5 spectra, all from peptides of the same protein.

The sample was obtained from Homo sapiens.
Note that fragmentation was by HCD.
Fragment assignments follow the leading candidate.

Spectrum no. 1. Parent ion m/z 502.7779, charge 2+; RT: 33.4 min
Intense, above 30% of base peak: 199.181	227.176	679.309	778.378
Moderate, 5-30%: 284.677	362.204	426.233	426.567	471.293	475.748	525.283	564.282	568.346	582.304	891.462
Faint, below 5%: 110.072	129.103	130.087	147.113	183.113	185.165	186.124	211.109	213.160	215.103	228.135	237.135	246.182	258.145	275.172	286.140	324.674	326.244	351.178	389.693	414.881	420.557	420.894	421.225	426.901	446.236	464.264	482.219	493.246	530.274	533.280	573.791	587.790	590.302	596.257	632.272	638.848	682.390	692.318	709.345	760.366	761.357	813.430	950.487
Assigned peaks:
- y1-H2O, 129.10
- y1-NH3, 130.09
- y1, 147.11
- internal-LV-CO, 185.17
- a2, 199.18
- internal-LV, 213.16
- internal-VD, 215.10
- b2, 227.18
- y2-NH3, 258.15
- y2, 275.17
- internal-VDA, 286.14
- b3, 326.24
- y3, 362.20
- y7++, 389.69
- y8++, 446.24
- y4, 493.25
- y5, 564.28
- y6, 679.31
- y7-H2O, 760.37
- y7-NH3, 761.36
- y7, 778.38
- y8, 891.46
Candidate sequences: {"ILVDAMSQK": "99%"}

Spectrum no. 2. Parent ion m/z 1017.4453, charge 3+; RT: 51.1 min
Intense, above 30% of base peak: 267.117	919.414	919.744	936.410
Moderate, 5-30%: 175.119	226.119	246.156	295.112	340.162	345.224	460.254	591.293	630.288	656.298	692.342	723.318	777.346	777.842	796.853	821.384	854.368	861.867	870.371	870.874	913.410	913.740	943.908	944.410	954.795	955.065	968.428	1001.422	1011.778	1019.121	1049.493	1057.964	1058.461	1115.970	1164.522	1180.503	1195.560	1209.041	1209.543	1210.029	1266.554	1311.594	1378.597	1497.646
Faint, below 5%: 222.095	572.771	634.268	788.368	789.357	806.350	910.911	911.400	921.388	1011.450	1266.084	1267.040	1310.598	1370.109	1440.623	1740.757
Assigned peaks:
- y1, 175.12
- internal-PQ, 226.12
- y2, 246.16
- a2, 267.12
- b2, 295.11
- internal-PQN, 340.16
- y3, 345.22
- y4, 460.25
- y5, 591.29
- b5, 634.27
- y11++, 656.30
- y6, 692.34
- b13++, 777.35
- b13++ isotope, 777.84
- b14-H2O++, 796.85
- y7, 821.38
- b15-NH3++, 861.87
- b15++, 870.37
- y15++, 870.87
- y24+++, 919.41
- y24+++ isotope, 919.74
- y8, 936.41
- b16++, 943.91
- b16++ isotope, 944.41
- b17++, 1001.42
- precursor-H2O+++, 1011.45
- precursor-NH3+++, 1011.78
- y9, 1049.49
- b18++, 1057.96
- b18++ isotope, 1058.46
- y10, 1164.52
- b10, 1195.56
- y21++, 1209.04
- y21++ isotope, 1209.54
- b11, 1310.60
- y11, 1311.59
- y24-NH3++, 1370.11
- y24++, 1378.60
- y12, 1440.62
- y13, 1497.65
- y15, 1740.76
Candidate sequences: {"MYPQNPDHVLDQDGEFDLDETMDVAR": "99%"}

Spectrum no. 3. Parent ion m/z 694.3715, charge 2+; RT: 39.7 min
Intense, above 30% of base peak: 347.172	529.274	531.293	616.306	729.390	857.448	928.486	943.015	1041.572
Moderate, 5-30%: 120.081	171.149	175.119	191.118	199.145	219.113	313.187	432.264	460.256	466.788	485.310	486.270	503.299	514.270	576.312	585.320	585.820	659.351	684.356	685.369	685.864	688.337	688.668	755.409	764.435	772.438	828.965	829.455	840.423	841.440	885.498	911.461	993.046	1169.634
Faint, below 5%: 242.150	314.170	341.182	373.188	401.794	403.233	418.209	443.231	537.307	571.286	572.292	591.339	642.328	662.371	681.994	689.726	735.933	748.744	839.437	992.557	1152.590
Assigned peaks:
- imm. F, 120.08
- y1, 175.12
- a2, 191.12
- b2, 219.11
- internal-QL, 242.15
- internal-AQL, 313.19
- b3, 347.17
- a4, 432.26
- b4-NH3, 443.23
- b4, 460.26
- a5, 503.30
- b5-NH3, 514.27
- y4, 529.27
- b5, 531.29
- y10-H2O++, 576.31
- y10++, 585.32
- y5, 616.31
- b6-NH3, 642.33
- b6, 659.35
- precursor-H2O++, 685.37
- precursor-NH3++, 685.86
- y6, 729.39
- b7-NH3, 755.41
- b7, 772.44
- y7-H2O, 839.44
- y7-NH3, 840.42
- y7, 857.45
- y8-NH3, 911.46
- y8, 928.49
- y9, 1041.57
- y10, 1169.63
Candidate sequences: {"FAQLAQLSPQER": "99%"}

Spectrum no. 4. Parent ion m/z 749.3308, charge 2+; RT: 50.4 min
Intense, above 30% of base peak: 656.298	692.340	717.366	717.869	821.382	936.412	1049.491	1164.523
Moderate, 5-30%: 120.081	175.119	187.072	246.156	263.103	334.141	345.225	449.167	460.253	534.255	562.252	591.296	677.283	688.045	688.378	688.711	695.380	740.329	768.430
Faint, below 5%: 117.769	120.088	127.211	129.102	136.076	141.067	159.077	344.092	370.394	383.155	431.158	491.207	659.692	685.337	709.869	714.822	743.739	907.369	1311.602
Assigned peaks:
- imm. F, 120.08
- a2, 159.08
- y1, 175.12
- b2, 187.07
- y2, 246.16
- internal-FD, 263.10
- b3, 334.14
- y3, 345.23
- b4-H2O, 431.16
- b4, 449.17
- y4, 460.25
- a5, 534.26
- b5, 562.25
- y5, 591.30
- y11++, 656.30
- b6, 677.28
- y6, 692.34
- precursor-H2O++, 740.33
- y7, 821.38
- b8, 907.37
- y8, 936.41
- y9, 1049.49
- y10, 1164.52
- y11, 1311.60
Candidate sequences: {"GEFDLDETMDVAR": "99%"}

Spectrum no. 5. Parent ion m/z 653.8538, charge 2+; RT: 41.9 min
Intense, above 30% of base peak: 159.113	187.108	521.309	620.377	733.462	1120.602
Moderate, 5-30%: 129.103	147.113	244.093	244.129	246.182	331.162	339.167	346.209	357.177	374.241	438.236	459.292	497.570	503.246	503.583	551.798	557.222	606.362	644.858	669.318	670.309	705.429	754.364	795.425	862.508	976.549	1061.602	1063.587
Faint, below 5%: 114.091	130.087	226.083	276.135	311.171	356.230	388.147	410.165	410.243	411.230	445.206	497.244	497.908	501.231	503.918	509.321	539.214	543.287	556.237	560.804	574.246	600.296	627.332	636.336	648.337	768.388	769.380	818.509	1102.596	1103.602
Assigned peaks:
- y1-H2O, 129.10
- y1-NH3, 130.09
- y1, 147.11
- a2, 159.11
- b2, 187.11
- internal-NE-H2O, 226.08
- internal-NE, 244.09
- b3, 244.13
- y2, 246.18
- internal-FQ, 276.14
- b4, 331.16
- internal-NEL-H2O, 339.17
- y3-H2O, 356.23
- internal-NEL, 357.18
- y3, 374.24
- internal-GSNE, 388.15
- b5, 445.21
- y4, 521.31
- y10-H2O++, 551.80
- b6-H2O, 556.24
- b6-NH3, 557.22
- y10++, 560.80
- b6, 574.25
- y5, 620.38
- b7-H2O, 669.32
- b7-NH3, 670.31
- y6, 733.46
- b8-H2O, 768.39
- b8-NH3, 769.38
- y7, 862.51
- y8, 976.55
- y9, 1063.59
- y10-H2O, 1102.60
- y10-H2O isotope, 1103.60
- y10, 1120.60
Candidate sequences: {"SVGSNELVFQVK": "99%"}

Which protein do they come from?
Signal transducer and activator of transcription 5A (STAT5A, P42229).

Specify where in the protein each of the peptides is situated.
ILVDAMSQK (132-140), FAQLAQLSPQER (186-197), SVGSNELVFQVK (449-460), MYPQNPDHVLDQDGEFDLDETMDVAR (737-762), GEFDLDETMDVAR (750-762).

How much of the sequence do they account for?
The protein has 794 residues and they cover 59 of them (7%).